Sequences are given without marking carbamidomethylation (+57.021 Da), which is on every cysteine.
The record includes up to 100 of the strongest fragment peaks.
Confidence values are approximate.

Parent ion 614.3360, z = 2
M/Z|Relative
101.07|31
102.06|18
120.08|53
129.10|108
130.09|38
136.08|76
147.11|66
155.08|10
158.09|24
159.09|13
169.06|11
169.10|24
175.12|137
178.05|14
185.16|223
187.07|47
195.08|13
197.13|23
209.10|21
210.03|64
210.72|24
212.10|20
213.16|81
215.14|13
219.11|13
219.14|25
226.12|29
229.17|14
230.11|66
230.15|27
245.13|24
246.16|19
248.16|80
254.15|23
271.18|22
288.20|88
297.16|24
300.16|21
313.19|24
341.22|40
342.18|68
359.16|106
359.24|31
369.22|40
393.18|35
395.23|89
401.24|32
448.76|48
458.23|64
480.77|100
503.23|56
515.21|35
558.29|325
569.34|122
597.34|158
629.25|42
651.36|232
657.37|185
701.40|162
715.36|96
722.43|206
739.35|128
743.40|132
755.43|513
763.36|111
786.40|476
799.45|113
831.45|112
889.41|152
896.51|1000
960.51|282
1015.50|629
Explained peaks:
147.11 → y1 +K
248.16 → y2 +T
395.23 → y3 +F
558.29 → y4 +Y
786.40 → y6 +EV
1015.50 → y8 +TQ
213.16 → b2 +LV
129.10 → y1-H2O
130.09 → y1-NH3
230.15 → y2-H2O
185.16 → a2
359.16 → int TQE
458.23 → int VTQE
101.07 → immonium Q
102.06 → immonium E
120.08 → immonium F
136.08 → immonium Y
Interpretation: LVTQEVYFTK
P(correct): 99%
Mods: none; Chemical formula: C58H90N12O17; Mass error: +2.2 ppm; Cleavages seen: 6 of 9; Source protein: Pherophorin domain-containing protein (CHLRE_02g095150v5, A0A2K3E1Y4); Protein positions: 1058-1067; Organism: Chlamydomonas reinhardtii; Measured neutral mass: 1226.657 Da

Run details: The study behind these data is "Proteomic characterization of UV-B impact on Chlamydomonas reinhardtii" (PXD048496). Sample: Chlamydomonas reinhardtii. The study examines how UV-B exposure changes the proteome of the green alga Chlamydomonas reinhardtii, with attention to photoprotection and light-harvesting complex proteins. Cells were exposed to UV-B or kept under a UV-B-blocking filter, both under dim white light, for 16 h, in three biological replicates each. Recorded for this sample: material: cells, membrane-enriched pellet; treatment: UV-B; time: 16 h; medium: High Salt Medium. Peptides were produced with trypsin as the protease. MS used: Q Exactive HF.